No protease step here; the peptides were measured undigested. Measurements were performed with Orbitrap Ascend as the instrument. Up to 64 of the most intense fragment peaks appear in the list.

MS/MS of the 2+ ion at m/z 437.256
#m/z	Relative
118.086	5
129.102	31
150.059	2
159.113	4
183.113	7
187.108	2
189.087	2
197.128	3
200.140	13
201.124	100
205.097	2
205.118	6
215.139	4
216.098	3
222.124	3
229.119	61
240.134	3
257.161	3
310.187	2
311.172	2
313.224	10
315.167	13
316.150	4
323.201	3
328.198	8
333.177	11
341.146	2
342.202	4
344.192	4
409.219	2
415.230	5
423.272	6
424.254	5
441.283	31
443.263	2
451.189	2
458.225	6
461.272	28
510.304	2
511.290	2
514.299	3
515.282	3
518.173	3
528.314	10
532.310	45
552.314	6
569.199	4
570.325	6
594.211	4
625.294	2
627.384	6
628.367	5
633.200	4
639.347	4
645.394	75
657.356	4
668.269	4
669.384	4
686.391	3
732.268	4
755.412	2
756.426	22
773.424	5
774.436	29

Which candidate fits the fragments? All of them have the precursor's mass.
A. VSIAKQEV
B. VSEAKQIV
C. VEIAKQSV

It's C: VEIAKQSV.

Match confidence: firm, 99%
Fragment ions: {"118.086": "y1+", "187.108": "y2-H2O+", "200.140": "internal AK", "201.124": "a2+", "205.118": "y2+", "216.098": "internal QS", "229.119": "b2+", "257.161": "internal KQ", "313.224": "internal IAK", "315.167": "y3-H2O+", "316.150": "y3-NH3+", "323.201": "y6++", "328.198": "internal AKQ", "333.177": "y3+", "342.202": "b3+", "344.192": "internal KQS", "415.230": "internal AKQS", "441.283": "internal IAKQ", "443.263": "y4-H2O+", "461.272": "y4+", "514.299": "y5-H2O+", "515.282": "y5-NH3+", "532.310": "y5+", "627.384": "y6-H2O+", "628.367": "y6-NH3+", "645.394": "y6+", "756.426": "b7+", "774.436": "y7+"}